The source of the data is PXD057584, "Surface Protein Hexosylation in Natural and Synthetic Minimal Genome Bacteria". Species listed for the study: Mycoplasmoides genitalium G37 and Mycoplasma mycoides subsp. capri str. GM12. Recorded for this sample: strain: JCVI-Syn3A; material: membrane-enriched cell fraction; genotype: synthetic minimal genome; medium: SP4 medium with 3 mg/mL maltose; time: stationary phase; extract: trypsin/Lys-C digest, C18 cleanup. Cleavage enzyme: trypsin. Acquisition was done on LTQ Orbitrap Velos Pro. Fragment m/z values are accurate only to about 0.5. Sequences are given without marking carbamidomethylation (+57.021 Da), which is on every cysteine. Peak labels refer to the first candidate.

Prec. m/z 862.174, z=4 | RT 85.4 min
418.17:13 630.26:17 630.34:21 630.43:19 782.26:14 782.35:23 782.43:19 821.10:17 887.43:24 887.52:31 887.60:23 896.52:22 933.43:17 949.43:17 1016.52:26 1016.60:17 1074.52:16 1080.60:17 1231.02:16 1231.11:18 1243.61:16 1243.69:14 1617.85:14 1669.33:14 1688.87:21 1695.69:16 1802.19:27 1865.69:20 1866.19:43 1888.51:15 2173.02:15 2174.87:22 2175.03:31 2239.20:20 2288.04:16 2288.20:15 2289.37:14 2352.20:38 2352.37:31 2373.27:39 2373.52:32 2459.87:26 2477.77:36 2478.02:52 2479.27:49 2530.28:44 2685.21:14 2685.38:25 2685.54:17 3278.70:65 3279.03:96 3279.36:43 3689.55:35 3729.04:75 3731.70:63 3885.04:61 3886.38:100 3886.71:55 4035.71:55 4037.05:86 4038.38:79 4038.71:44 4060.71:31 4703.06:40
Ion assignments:
  418.17 y_3 +NER
  630.34 y_5 +VL
  887.52 y_8 +GSI
  2175.03 b_21
  2288.04 b_22 +I
  782.35 b_23³⁺ +G
  2459.87 b_24 +D
  1231.02 b_24²⁺
  821.10 b_24³⁺
  2239.20 y_22-H2O
  2685.38 b_27-H2O
Peptide candidates:
* NHLAISEHSAEHGNVYVDGSGIGDVGSIVLNER - tentative